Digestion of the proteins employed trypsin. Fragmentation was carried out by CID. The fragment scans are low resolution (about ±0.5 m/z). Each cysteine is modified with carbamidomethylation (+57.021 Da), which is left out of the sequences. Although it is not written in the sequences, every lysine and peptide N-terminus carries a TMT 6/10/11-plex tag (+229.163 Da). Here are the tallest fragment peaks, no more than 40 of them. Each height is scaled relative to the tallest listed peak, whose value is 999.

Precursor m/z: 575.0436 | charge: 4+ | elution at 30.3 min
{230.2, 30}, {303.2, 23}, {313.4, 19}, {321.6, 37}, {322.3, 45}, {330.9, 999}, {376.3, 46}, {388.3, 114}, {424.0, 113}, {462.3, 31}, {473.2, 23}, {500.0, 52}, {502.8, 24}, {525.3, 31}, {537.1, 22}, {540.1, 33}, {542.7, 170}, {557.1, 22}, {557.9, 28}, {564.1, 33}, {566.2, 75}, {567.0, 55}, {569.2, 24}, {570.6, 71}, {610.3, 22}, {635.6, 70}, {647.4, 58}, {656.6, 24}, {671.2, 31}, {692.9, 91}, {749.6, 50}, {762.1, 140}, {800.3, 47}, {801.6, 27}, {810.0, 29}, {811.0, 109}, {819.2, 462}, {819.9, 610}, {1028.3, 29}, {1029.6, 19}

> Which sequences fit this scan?
TPNEEIDHQNDDQRK
Conf.: 99%

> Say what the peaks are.
mz,ion
376.3,y1
388.3,y4^2
502.8,y6^2
424.0,y8^3
692.9,y9^2
749.6,y10^2
671.2,b4
800.3,b5
1028.3,b7
647.4,b9^2
762.1,b11^2
819.2,b12^2
303.2,a1
330.9,y3^2 or b1
570.6,parent-H2O^4

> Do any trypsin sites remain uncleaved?
1, namely after R14.

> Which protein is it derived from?
Dedicator of cytokinesis protein 7 (Dock7, Q8R1A4), residues 214 to 228.

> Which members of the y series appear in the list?
y1, y4, y6, y8, y9 and y10.

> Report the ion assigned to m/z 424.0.
Assignment for m/z 424.0: y8^3, i.e. the last 8 residues (HQNDDQRK), charge 3+.